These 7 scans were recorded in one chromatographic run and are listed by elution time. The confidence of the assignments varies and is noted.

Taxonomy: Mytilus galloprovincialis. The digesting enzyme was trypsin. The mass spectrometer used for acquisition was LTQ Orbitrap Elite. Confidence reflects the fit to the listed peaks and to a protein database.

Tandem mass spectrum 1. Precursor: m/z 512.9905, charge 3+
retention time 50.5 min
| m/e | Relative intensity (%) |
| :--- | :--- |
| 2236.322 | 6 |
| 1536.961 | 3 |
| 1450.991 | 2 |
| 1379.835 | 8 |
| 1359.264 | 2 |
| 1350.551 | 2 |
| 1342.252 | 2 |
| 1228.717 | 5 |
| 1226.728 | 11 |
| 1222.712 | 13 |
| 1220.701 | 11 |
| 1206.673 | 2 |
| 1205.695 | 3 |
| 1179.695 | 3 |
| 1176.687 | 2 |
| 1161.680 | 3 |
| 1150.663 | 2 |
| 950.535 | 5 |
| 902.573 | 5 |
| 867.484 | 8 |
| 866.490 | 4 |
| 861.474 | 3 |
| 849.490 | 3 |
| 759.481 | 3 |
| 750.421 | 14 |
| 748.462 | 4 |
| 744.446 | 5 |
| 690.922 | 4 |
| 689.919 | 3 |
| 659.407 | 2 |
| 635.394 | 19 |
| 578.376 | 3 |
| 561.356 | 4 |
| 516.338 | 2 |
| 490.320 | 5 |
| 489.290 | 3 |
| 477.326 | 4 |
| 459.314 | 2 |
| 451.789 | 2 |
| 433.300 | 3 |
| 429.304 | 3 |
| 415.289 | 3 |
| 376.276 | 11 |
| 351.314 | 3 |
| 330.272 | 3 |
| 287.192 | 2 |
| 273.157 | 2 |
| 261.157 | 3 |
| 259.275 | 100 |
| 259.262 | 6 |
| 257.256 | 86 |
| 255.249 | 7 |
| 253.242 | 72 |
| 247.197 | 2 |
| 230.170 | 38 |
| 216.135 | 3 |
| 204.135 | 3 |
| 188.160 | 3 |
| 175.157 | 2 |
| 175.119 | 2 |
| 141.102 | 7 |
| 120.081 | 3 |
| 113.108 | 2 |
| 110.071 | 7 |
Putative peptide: (tmt)-K(tmt)TVN(deam)GTTK(tmt)
Reliability: fairly high
Molecular formula: C59[13C]12H124N13[15N]3O20 | Protein match: Uncharacterized protein (MGAL_10B077567, A0A8B6HIW0) | Organism: Mytilus galloprovincialis | Measured neutral mass: 1535.950 Da
Matched peaks:
ion	m/z
intact tag	230.170
y1	376.276
b4^2+	451.789
y2-18	459.314
y2	477.326
y3	578.376
y4	635.394
y5	750.421
y6	849.490
b4	902.573
y7	950.535
b7	1161.680
precursor	1536.961

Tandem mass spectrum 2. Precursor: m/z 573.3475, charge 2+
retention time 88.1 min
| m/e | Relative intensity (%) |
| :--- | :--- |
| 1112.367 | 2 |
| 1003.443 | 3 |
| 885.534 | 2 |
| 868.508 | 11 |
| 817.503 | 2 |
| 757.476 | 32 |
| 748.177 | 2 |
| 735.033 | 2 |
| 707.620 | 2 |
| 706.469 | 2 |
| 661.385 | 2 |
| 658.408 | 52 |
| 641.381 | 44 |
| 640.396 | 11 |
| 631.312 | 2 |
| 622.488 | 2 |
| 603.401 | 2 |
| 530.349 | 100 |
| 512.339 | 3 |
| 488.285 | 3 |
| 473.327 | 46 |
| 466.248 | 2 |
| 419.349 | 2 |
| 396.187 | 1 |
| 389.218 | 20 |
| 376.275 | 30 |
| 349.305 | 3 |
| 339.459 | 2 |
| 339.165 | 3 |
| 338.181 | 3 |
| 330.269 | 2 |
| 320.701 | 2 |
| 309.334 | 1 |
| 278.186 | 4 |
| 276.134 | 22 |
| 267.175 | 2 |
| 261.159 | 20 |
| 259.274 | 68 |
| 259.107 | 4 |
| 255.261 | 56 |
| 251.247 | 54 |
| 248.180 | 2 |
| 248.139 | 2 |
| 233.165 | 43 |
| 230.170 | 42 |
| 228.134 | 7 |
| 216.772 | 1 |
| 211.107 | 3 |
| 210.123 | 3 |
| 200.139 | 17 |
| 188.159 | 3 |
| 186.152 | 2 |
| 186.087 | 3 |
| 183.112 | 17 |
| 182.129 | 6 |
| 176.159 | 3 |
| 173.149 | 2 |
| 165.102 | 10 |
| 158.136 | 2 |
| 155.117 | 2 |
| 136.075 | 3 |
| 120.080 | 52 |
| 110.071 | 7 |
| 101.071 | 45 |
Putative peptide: LFQVQGPK(tmt)
Reliability: high
Molecular formula: C51[13C]4H89N12[15N]O13 | Measured neutral mass: 1144.680 Da
Matched peaks:
ion	m/z
imm. Q	101.071
imm. F	120.080
int QG	186.087
int QV-28	200.139
int QV	228.134
intact tag	230.170
a2	233.165
int FQ-28	248.139
b2	261.159
int FQ	276.134
y1	376.275
b3	389.218
y2	473.327
b4	488.285
y3-18	512.339
y3	530.349
y4-18	640.396
y4-17	641.381
y4	658.408
y5	757.476
y6-17	868.508
y6	885.534

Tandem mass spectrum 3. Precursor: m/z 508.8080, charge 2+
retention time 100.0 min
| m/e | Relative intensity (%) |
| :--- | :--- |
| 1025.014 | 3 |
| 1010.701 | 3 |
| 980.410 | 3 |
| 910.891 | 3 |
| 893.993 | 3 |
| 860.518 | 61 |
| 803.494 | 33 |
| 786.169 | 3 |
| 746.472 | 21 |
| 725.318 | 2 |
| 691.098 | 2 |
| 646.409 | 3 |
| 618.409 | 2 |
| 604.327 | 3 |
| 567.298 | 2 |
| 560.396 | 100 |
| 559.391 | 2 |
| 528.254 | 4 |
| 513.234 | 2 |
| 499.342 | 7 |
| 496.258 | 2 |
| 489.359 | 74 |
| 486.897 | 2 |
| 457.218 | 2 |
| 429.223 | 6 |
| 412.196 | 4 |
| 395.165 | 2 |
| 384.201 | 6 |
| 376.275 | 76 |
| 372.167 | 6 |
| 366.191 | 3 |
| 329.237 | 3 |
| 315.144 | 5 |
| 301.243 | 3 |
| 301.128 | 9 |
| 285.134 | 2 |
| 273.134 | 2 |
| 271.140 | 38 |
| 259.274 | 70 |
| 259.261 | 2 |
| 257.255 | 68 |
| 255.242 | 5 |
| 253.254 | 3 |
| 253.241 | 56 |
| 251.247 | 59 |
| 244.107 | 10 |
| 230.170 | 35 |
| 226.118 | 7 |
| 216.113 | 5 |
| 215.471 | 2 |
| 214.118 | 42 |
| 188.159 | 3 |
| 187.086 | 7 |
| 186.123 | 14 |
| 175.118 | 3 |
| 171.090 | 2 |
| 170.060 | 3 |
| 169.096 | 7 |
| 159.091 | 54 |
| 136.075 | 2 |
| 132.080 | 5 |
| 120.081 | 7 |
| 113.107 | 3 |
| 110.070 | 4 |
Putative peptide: NVGWALK(tmt)
Reliability: low
Alternatives: NVGAWLK(tmt) (very low)
Measured neutral mass: 1015.601 Da
Matched peaks (best match):
ion	m/z
imm. W	159.091
a2	186.123
b2	214.118
int GW-28	216.113
intact tag	230.170
int GW	244.107
b3	271.140
int GWA	315.144
y1	376.275
a4	429.223
b4	457.218
y2	489.359
b5	528.254
y3	560.396
y4	746.472
y5	803.494

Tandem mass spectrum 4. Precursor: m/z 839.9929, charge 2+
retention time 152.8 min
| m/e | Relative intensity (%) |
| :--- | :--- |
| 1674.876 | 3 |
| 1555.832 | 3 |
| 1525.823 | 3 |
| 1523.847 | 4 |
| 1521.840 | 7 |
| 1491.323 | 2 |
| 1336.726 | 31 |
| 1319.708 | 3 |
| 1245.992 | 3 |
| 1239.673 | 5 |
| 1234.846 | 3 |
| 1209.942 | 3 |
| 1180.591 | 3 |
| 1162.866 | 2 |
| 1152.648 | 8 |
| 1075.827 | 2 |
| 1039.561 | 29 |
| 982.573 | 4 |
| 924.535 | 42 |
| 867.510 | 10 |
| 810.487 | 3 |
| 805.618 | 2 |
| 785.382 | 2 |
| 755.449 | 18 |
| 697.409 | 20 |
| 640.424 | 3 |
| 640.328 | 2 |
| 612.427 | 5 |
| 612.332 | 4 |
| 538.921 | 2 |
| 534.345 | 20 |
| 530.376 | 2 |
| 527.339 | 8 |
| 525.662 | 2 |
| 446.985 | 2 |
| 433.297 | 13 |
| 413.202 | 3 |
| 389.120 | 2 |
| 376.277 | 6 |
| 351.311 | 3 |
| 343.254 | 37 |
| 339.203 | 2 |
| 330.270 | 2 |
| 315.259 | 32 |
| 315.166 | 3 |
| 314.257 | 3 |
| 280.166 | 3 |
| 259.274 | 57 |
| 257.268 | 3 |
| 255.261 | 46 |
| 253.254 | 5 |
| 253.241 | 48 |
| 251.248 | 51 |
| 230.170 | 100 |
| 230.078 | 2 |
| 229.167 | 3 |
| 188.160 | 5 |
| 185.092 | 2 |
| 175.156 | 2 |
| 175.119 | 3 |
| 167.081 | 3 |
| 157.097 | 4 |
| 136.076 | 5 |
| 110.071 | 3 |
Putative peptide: (tmt)-LPSLN(deam)GGIYTGK(tmt)
Reliability: high
Molecular formula: C71[13C]8H129N15[15N]2O22 | Measured neutral mass: 1677.971 Da
Matched peaks:
ion	m/z
imm. Y	136.076
int PS-28	157.097
int PS-18	167.081
int PS	185.092
int N(deam)GG	230.078
intact tag	230.170
a1	315.259
b1	343.254
y1	376.277
int PSLN(deam)	413.202
y2	433.297
b3	527.339
y3	534.345
a4	612.427
b4	640.424
y4	697.409
b5	755.449
y5	810.487
y6	867.510
y7	924.535
b8	982.573
y8	1039.561
y9	1152.648
y10	1239.673
y11-17	1319.708
y11	1336.726

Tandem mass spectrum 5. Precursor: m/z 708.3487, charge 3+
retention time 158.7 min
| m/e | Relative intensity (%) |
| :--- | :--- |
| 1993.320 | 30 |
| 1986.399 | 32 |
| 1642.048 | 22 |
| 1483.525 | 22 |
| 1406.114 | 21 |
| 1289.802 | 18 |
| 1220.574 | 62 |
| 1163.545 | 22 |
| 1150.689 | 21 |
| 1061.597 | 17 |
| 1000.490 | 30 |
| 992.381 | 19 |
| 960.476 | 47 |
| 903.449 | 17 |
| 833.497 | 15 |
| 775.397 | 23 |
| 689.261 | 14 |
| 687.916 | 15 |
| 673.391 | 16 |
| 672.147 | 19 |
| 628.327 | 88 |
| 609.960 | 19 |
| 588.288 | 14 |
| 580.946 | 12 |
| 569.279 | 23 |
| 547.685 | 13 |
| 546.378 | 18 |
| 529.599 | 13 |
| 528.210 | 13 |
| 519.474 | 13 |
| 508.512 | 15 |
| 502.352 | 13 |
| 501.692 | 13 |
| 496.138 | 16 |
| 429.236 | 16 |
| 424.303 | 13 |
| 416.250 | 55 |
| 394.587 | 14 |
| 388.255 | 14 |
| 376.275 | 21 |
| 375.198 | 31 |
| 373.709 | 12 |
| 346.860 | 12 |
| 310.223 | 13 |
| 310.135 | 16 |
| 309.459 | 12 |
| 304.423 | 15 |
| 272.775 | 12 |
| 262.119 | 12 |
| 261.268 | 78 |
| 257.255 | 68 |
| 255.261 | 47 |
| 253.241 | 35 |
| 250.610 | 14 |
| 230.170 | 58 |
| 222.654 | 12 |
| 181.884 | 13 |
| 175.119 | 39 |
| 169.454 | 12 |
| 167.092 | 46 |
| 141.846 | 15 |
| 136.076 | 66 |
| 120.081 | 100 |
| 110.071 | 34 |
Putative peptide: (tmt)-WPDFQGYGFNLH(cam)AER
Reliability: medium
Measured neutral mass: 2122.024 Da
Matched peaks:
ion	m/z
imm. H	110.071
imm. F	120.081
imm. Y	136.076
y1	175.119
intact tag	230.170
y3	375.198
a1	388.255
b1	416.250
y4	569.279
b3	628.327
b4	775.397
b5	903.449
b6	960.476
y8	1000.490
y9	1163.545
y10	1220.574

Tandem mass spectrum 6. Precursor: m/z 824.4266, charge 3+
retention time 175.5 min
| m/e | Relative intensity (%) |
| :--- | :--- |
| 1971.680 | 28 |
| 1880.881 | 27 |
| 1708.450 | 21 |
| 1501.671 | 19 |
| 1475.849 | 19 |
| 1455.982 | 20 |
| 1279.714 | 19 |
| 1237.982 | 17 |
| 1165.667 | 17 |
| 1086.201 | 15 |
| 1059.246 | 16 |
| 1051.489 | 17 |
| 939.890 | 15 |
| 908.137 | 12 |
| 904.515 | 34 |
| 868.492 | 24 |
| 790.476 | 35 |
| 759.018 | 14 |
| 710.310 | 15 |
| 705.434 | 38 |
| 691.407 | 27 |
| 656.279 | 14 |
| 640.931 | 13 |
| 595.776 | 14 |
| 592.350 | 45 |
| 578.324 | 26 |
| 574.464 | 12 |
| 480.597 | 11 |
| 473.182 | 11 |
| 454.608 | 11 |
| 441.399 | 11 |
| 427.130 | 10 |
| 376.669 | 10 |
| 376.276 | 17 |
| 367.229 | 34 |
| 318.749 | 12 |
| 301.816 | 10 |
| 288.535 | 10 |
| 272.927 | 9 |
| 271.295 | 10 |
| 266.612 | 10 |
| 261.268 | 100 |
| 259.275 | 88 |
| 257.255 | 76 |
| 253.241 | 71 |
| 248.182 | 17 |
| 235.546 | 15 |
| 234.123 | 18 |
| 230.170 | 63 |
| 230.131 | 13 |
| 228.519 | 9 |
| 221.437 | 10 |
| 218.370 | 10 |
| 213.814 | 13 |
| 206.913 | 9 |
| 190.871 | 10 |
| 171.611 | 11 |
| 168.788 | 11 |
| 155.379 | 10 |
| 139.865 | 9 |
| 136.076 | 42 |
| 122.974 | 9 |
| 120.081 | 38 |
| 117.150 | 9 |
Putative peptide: (tmt)-HPNIVN(deam)FLDC(cam)YYLSEK(tmt)
Reliability: medium
Alternatives: (tmt)-HPNIVNFLDC(cam)YYLSEK(tmt) with an M+1 precursor (very low)
Protein match: non-specific serine/threonine protein kinase (MGAL_10B094102, A0A8B6HFZ0) | Organism: Mytilus galloprovincialis | Measured neutral mass: 2470.258 Da
Matched peaks (best match):
ion	m/z
imm. F	120.081
imm. Y	136.076
intact tag	230.170
b1	367.229
y1	376.276
b3	578.324
y3	592.350
b4	691.407
y4	705.434
b5	790.476
y5	868.492

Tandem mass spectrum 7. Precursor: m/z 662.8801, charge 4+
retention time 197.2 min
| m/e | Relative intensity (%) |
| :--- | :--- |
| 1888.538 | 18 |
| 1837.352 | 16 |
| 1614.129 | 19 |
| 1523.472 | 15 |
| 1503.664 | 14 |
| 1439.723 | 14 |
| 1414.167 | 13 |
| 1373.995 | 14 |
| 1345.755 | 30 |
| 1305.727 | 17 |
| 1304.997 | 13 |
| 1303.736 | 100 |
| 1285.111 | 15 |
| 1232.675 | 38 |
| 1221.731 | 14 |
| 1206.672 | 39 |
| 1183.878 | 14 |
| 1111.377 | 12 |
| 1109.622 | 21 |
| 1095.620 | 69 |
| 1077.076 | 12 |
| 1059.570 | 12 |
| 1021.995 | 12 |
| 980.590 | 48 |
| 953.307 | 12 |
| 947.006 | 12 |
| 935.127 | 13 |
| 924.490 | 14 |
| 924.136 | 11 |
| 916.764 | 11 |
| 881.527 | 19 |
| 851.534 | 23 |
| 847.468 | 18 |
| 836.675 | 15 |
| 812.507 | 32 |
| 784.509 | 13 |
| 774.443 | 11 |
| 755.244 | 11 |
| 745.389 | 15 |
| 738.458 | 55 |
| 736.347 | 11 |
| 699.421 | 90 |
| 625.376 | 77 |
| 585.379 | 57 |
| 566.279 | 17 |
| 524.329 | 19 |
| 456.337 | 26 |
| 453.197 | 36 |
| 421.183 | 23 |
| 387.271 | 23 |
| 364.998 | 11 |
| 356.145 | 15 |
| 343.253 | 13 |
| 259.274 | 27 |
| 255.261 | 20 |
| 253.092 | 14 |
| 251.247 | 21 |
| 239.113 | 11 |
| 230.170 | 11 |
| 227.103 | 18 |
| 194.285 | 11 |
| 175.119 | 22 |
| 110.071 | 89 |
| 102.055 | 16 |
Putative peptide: (tmt)-LLENLS(-h2o)VDHLPPEEIITHVLR
Reliability: medium
Alternatives: (tmt)-LLENLSVD(-h2o)HLPPEEIITHVLR (very low)
Protein match: Heterogeneous nuclear ribonucleoprotein U-like protein 1 (MGAL_10B089237, A0A8B6GMB0) | Organism: Mytilus galloprovincialis | Measured neutral mass: 2647.491 Da
Matched peaks (best match):
ion	m/z
imm. E	102.055
imm. H	110.071
y1	175.119
int PE	227.103
intact tag	230.170
int TH	239.113
int DH	253.092
b1	343.253
int PEE	356.145
y3	387.271
int S(-h2o)VDH	421.183
int PPEE	453.197
b2	456.337
y4	524.329
int PPEEI	566.279
b3	585.379
y5	625.376
b4	699.421
y6	738.458
a5	784.509
b5	812.507
y7	851.534
b6	881.527
b15-18^2+	947.006
b7	980.590
b8	1095.620
y9	1109.622
y10	1206.672
b9	1232.675
y11	1303.736
b10	1345.755